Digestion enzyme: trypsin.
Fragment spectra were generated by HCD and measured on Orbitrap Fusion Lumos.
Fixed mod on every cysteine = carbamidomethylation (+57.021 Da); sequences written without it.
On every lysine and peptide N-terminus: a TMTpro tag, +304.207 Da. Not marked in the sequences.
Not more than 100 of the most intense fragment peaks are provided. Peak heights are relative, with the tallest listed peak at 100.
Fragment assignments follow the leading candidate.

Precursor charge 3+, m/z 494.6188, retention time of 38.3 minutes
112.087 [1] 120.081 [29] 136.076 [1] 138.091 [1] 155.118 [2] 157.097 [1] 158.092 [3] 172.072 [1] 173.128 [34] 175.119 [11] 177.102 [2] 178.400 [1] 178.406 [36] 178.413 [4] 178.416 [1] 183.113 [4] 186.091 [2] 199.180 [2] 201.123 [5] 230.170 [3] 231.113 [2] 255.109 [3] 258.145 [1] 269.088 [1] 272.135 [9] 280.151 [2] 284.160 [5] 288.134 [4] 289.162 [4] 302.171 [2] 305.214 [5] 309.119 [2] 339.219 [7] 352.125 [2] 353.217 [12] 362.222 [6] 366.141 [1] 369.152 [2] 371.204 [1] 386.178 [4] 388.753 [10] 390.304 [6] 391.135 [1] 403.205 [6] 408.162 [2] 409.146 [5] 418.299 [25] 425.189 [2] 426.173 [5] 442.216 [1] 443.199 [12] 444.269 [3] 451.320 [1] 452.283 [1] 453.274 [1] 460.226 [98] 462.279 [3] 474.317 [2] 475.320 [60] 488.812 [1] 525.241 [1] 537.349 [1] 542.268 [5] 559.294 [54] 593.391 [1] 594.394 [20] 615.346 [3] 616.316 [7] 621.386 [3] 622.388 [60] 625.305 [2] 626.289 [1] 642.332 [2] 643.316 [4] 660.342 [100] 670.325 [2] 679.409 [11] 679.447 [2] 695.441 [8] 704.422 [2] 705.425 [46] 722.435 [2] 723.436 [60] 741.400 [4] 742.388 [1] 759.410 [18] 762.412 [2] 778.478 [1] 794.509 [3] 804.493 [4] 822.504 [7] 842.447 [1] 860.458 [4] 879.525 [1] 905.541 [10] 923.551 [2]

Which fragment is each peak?
175.119 [y1 +R], 289.162 [y2 +N], 403.205 [y3 +N], 460.226 [y4 +G], 559.294 [y5 +V], 280.151 [y5(2+)], 660.342 [y6 +T], 759.410 [y7 +V], 860.458 [y8 +T], 418.299 [b1 +L], 475.320 [b2 +G], 622.388 [b3 +F], 723.436 [b4 +T], 822.504 [b5 +V], 923.551 [b6 +T], 158.092 [y1-17], 272.135 [y2-17], 386.178 [y3-17], 442.216 [y4-18], 443.199 [y4-17], 542.268 [y5-17], 642.332 [y6-18], 643.316 [y6-17], 741.400 [y7-18], 742.388 [y7-17], 371.204 [y7-18(2+)], 842.447 [y8-18], 705.425 [b4-18], 804.493 [b5-18], 905.541 [b6-18], 390.304 [a1], 594.394 [a3], 695.441 [a4], 794.509 [a5], 157.097 [internal VG], 172.072 [internal GN], 173.128 [internal TV-28], 183.113 [internal TV-18], 201.123 [internal TV], 258.145 [internal TVG], 284.160 [internal TVT-18], 302.171 [internal TVT], 112.087 [R-17 immonium], 120.081 [F immonium], 305.214 [whole tag]

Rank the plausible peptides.
LGFTVTVGNNR
ID confidence: 0.99

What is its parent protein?
Tripeptidyl-peptidase 2 (TPP2, P29144), residues 521 to 531.

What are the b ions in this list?
b1, b2, b3, b4, b5 and b6.